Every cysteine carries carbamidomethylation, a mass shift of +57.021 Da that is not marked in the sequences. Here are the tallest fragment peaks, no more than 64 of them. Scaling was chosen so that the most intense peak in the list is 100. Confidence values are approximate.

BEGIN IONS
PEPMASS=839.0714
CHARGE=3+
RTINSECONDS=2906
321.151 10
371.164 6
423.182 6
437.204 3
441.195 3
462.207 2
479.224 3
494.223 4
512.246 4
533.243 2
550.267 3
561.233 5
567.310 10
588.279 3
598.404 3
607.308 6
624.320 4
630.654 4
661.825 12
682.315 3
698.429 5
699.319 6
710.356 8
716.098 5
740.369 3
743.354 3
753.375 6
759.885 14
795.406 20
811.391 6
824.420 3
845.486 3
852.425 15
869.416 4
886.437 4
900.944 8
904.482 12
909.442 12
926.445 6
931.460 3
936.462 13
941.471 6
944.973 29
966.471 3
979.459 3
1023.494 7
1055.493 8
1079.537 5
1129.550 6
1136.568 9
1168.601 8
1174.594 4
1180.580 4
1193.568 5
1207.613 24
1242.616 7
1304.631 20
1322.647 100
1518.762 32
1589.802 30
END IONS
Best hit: GPIENLFDHLADPVANNAWSYAT
How sure: very strong, 99%
Modifications: none | Chemical formula: C114H163N29O36 | Theoretical neutral mass: 2514.1816 Da | Error: +4.3 ppm | Cleavages seen: 12 of 22 | Observed mass: 2514.192 Da
Peak identities: y4-H2O at 423.182 | y4 at 441.195 | b5-NH3 at 494.223 | b9++ at 512.246 | b6-NH3 at 607.308 | b12++ at 661.825 | b13++ at 710.356 | b14++ at 759.885 | b15++ at 795.406 | b16++ at 852.425 | b8-NH3 at 869.416 | b8 at 886.437 | b17-NH3++ at 900.944 | b17++ at 909.442 | b18-NH3++ at 936.462 | b18++ at 944.973 | b9 at 1023.494 | b10 at 1136.568 | y11 at 1193.568 | b11 at 1207.613 | b12-H2O at 1304.631 | b12 at 1322.647 | b14 at 1518.762 | b15 at 1589.802

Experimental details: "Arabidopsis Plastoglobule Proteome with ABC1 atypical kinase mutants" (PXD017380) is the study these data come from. Sample species: Arabidopsis thaliana. Experimental condition: strain: Col-0; time: 2.5 weeks growth; medium: soil, 16 hour photoperiod. Digestion: trypsin. Data were collected on Q Exactive.